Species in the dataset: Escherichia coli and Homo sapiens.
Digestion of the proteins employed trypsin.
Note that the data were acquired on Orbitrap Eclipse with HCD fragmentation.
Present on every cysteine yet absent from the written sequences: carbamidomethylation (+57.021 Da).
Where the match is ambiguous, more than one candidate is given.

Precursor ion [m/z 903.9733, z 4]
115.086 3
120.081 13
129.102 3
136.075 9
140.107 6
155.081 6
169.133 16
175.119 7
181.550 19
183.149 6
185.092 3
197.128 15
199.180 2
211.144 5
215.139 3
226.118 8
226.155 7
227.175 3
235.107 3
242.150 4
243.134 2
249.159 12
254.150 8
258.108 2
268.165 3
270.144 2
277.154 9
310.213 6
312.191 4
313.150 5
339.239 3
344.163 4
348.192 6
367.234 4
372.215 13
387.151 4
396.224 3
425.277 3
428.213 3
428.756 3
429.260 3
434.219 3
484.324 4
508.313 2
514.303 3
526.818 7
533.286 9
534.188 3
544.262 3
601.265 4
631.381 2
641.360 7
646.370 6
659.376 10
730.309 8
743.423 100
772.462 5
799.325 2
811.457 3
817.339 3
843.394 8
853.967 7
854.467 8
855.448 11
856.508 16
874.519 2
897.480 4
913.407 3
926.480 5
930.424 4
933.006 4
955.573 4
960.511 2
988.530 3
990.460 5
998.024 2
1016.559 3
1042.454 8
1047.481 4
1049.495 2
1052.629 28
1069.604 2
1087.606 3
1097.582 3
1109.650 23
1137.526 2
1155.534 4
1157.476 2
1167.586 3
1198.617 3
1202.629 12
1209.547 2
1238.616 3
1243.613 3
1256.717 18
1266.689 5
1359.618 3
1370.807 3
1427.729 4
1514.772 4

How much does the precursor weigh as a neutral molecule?
That works out to 3611.864 Da: (m/z − 1.00728) × 4.

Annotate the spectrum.
175.12 is y1, 434.22 is y3, 533.29 is y4, 646.37 is y5, 743.42 is y6, 372.22 is y6(2+), 856.51 is y7, 428.76 is y7(2+), 955.57 is y8, 1052.63 is y9, 526.82 is y9(2+), 1109.65 is y10, 1256.72 is y11, 277.15 is b2, 348.19 is b3, 659.38 is b6, 772.46 is b7, 988.53 is b9, 1087.61 is b10, 1202.63 is b11, 1427.73 is b13, 1514.77 is b14, 641.36 is b6-H2O, 249.16 is a2, 631.38 is a6, 155.08 is int. GP, 169.13 is int. PV-CO, 183.15 is int. LP-CO, 185.09 is int. SP, 197.13 is int. PV, 199.18 is int. IL-CO, 211.14 is int. LP, 215.14 is int. TI, 226.12 is int. PQ, 227.18 is int. IL, 243.13 is int. EI, 254.15 is int. GPV, 258.11 is int. QE, 270.14 is int. APT, 310.21 is int. PVL, 312.19 is int. PTI, 313.15 is int. PQS, 344.16 is int. PVM(+15.99), 367.23 is int. GPVL, 387.15 is int. QEE, 425.28 is int. PTIL, 534.19 is int. M(+15.99)QEE, 601.27 is int. PVM(+15.99)QE, 730.31 is int. PVM(+15.99)QEE, 120.08 is imm. F, 136.08 is imm. Y

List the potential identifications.
YIAPTILTDVDPQSPVM(+15.99)QEEIFGPVLPIVCVR
Probability: 99%